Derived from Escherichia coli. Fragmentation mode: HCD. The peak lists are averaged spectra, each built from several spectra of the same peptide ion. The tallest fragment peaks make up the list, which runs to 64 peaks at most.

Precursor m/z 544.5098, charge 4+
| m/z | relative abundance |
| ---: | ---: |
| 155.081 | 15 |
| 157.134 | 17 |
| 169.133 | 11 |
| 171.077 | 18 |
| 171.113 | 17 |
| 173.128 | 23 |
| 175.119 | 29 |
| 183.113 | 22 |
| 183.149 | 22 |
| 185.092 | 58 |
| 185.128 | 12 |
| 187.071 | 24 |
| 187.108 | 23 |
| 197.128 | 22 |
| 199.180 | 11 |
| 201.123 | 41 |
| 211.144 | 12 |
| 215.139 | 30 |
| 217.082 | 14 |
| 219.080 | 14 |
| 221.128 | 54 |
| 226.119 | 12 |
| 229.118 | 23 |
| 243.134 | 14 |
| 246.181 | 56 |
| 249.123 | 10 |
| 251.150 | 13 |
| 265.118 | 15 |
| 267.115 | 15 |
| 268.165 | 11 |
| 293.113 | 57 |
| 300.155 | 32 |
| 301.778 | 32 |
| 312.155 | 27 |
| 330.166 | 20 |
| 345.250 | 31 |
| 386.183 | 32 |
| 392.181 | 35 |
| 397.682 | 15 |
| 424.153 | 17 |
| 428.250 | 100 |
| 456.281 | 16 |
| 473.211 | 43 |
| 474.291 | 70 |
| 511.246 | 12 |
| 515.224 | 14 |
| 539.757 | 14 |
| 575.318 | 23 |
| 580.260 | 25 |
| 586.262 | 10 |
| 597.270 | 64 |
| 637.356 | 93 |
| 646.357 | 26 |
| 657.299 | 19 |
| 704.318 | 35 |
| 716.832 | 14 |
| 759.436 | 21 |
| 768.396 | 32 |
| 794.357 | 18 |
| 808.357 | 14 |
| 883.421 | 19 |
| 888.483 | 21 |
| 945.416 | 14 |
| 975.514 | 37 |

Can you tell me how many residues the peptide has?
19 residues.

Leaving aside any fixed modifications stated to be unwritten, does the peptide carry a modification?
No.

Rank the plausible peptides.
TFHEAAHLNGDVDMYEVVK - 0.99

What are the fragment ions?
637.356 y5, 474.291 y4, 597.270 b11^2, 246.181 y2, 221.128 a2, 704.318 b13^2, 392.181 int. YEV, 386.183 b3, 768.396 y6, 345.250 y3, 173.128 y3^2, 657.299 b6, 883.421 y7, 794.357 b7, 424.153 int. MYE, 456.281 y4-H2O, 397.682 b7^2, 539.757 b10^2, 515.224 b4, 511.246 b9^2, 586.262 b5, 249.123 b2